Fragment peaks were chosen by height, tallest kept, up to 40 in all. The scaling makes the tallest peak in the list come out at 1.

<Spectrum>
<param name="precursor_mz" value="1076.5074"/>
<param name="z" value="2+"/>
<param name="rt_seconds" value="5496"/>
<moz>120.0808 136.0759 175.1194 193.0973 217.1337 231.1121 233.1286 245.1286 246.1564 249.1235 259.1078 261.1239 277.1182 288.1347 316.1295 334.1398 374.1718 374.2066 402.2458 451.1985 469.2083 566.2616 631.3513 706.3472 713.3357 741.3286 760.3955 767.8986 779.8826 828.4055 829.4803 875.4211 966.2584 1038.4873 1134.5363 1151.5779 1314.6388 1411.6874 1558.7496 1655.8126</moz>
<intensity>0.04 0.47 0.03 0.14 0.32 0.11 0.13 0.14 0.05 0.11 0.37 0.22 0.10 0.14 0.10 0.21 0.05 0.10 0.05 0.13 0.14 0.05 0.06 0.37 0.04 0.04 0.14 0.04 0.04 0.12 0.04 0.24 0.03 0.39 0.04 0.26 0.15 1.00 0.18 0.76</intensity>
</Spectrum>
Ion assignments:
175.1194  y1+ +R
246.1564  y2+ +A
402.2458  y4+ +GV
631.3513  y6+ +TQ
760.3955  y7+ +E
875.4211  y8+ +D
1038.4873  y9+ +Y
1151.5779  y10+ +L
1314.6388  y11+ +Y
1411.6874  y12+ +P
706.3472  y12++
1558.7496  y13+ +F
779.8826  y13++
1655.8126  y14+ +P
828.4055  y14++
277.1182  b2+ +EF
334.1398  b3+ +G
741.3286  b6+ +YPF
1134.5363  y10-NH3+
259.1078  b2-H2O+
316.1295  b3-H2O+
249.1235  a2+
217.1337  internal PF-CO
233.1286  internal YP-CO
245.1286  internal PF
261.1239  internal YP
374.2066  internal PYL
120.0808  imm. F
136.0759  imm. Y
Rank 1: EFGYPFPYLYDETQGVAR, probability 0.99
Mods: none
Chemical formula: C102H138N22O30
Monoisotopic mass: 2150.9949 Da
Error: +2.5 ppm
Matched intensity: 87%
Cleavages seen: 14 of 17
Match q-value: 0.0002
Taxon: Candidatus Thiodictyon

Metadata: Organism of origin: Candidatus Thiodictyon syntrophicum str. Cad16. Conditions of this sample: strain: Cad16T; genome: GCA_002813775.1; material: cells from in situ dialysis bag culture; medium: autotrophic Pfennig's medium II; setting: Lake Cadagno chemocline, in situ. The digesting enzyme was trypsin. Mass spectrometer Q Exactive, fragmentation HCD.